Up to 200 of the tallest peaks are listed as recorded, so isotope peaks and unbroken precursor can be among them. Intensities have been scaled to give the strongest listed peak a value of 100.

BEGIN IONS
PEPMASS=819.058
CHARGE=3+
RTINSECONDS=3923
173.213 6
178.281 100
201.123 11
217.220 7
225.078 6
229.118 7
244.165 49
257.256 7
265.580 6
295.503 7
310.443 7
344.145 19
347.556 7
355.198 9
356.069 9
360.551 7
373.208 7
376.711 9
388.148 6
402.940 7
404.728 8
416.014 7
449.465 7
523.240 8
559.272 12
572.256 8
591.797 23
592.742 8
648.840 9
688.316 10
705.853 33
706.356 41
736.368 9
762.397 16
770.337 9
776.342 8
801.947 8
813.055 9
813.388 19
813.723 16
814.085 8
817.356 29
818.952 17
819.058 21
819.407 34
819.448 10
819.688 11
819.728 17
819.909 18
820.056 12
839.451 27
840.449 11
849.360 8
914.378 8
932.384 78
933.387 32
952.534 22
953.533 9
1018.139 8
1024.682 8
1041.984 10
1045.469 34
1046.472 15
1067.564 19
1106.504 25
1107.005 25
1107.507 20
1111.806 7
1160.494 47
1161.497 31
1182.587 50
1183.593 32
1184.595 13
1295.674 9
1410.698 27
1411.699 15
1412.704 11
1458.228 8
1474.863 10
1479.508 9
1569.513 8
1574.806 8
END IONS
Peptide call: KPLEELELDDLDLDEEDAEPK
Match probability: 99%
Close rivals: nothing close
Modifications: none
Elemental formula: C105H167N23O44
Share of listed intensity explained: 66%
Cleavages seen: 12 of 20
Organism: Bacillus subtilis
Fragment assignments: y2 (244.165) | y3 (373.208) | y5 (559.272) | y6 (688.316) | y7 (817.356) | y8 (932.384) | y9 (1045.469) | y9²⁺ (523.240) | y10 (1160.494) | b7 (839.451) | b8 (952.534) | b9 (1067.564) | b10 (1182.587) | b10²⁺ (591.797) | b11 (1295.674) | b12 (1410.698) | b12²⁺ (705.853) | b13²⁺ (762.397) | b18²⁺ (1041.984) | b19²⁺ (1106.504) | y3-H2O (355.198) | y8-H2O (914.378) | p-H2O³⁺ (813.055) | p-NH3³⁺ (813.388) | p³⁺ (819.058) | internal LD-CO (201.123) | internal LD (229.118) | internal LDD (344.145) | b12²⁺ isotope (706.356) | p-NH3³⁺ isotope (813.723) | b7 isotope (840.449) | y8 isotope (933.387) | b8 isotope (953.533) | y9 isotope (1046.472) | b19²⁺ isotope (1107.005) | b19²⁺ 2nd isotope (1107.507) | y10 isotope (1161.497) | b10 isotope (1183.593) | b10 2nd isotope (1184.595) | b12 isotope (1411.699) | b12 2nd isotope (1412.704)

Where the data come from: The sample under study is from Bacillus subtilis subsp. subtilis str. 168. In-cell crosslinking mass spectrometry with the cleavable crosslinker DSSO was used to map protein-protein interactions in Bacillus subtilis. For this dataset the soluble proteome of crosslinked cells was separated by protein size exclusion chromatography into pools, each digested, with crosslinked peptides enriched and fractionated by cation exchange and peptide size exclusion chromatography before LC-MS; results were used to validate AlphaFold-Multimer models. Conditions of this sample: strain: 168; material: cells, soluble proteome; treatment: in-cell crosslinking with DSSO; extract: crosslinked peptides enriched by cation exchange and size exclusion chromatography. The digest was prepared with trypsin. Run on Orbitrap Fusion Lumos.